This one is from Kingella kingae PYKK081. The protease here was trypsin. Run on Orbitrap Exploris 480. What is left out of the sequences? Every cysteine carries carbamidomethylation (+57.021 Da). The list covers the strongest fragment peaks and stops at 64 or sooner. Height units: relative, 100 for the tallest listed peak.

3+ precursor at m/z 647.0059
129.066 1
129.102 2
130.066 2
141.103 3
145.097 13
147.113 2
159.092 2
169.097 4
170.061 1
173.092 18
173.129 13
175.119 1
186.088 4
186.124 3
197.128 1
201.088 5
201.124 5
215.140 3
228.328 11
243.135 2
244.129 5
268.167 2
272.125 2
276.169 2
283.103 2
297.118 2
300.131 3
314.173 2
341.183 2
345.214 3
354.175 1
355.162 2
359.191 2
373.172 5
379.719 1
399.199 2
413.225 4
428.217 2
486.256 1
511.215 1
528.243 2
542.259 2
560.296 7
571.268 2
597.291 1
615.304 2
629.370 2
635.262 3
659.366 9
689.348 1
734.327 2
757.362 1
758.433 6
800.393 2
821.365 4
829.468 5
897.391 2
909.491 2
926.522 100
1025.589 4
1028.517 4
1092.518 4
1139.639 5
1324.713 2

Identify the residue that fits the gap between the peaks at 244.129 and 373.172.
The residue mass of glutamate (E) is 129.043, which matches the gap of 129.043.

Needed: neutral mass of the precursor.
Mass (neutral) 1937.996 Da, computed as (m/z − 1.00728) × 3.

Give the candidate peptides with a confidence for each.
{"TAAELEGQNVPAVVFHTR": 0.99}

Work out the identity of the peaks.
141.103 = int. PA-CO, 145.097 = a2, 169.097 = int. PA, 173.092 = b2, 175.119 = y1, 186.088 = int. GQ, 197.128 = int. VP, 201.088 = int. AE, 215.140 = int. EL-CO, 243.135 = int. EL, 244.129 = b3, 268.167 = int. VPA, 272.125 = int. AAE, 276.169 = y2, 300.131 = int. GQN, 314.173 = int. AEL, 355.162 = b4-H2O, 373.172 = b4, 379.719 = y6^2+, 399.199 = int. GQNV, 413.225 = y3, 428.217 = int. LEGQ, 486.256 = b5, 560.296 = y4, 597.291 = b6-H2O, 615.304 = b6, 659.366 = y5, 758.433 = y6, 829.468 = y7, 897.391 = b9-NH3, 909.491 = y8-NH3, 926.522 = y8, 1025.589 = y9, 1139.639 = y10, 1324.713 = y12
Apparently also in the isolation window: TVGTLSVGM[+15.9949]GHAF (2+), giving 201.124 = b2, 359.191 = b4, 635.262 = y6, 734.327 = y7, 821.365 = y8, 1092.518 = y11